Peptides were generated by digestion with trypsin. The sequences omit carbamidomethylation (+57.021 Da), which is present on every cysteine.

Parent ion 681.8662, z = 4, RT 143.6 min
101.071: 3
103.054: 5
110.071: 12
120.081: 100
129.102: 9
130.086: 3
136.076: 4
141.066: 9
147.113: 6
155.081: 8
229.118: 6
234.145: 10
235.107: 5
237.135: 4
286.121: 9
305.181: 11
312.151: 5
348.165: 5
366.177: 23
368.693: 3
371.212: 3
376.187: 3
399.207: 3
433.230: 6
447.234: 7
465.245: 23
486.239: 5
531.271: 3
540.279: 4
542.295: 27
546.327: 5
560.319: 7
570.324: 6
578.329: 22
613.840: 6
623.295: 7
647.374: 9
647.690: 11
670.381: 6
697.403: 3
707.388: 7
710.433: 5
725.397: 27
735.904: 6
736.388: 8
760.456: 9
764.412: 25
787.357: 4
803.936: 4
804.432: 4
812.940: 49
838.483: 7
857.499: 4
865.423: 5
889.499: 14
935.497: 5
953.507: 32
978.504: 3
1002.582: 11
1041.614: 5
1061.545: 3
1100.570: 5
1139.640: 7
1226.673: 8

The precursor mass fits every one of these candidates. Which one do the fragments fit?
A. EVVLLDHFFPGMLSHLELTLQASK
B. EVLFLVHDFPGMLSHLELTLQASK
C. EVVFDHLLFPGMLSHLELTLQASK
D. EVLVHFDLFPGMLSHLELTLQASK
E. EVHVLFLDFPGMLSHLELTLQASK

E = EVHVLFLDFPGMLSHLELTLQASK. Matched b and y ion counts: 20 for A, 21 for B, 20 for C, 22 for D and 25 for E.

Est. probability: 99%
Fragment annotation:
147.113	y1
234.145	y2
305.181	y3
546.327	y5
647.374	y6
760.456	y7
889.499	y8
1002.582	y9
1139.640	y10
570.324	y10(2+)
1226.673	y11
613.840	y11(2+)
670.381	y12(2+)
735.904	y13(2+)
764.412	y14(2+)
812.940	y15(2+)
542.295	y15(3+)
229.118	b2
366.177	b3
465.245	b4
578.329	b5
725.397	b6
838.483	b7
953.507	b8
1100.570	b9
129.102	y1-H2O
130.086	y1-NH3
803.936	y15-H2O(2+)
804.432	y15-NH3(2+)
348.165	b3-H2O
447.234	b4-H2O
560.319	b5-H2O
707.388	b6-H2O
935.497	b8-H2O
697.403	a6
155.081	PG internal
237.135	VH internal
286.121	PGM internal
376.187	FLD internal
399.207	PGML internal
486.239	PGMLS internal
623.295	PGMLSH internal
101.071	Q immonium
110.071	H immonium
120.081	F immonium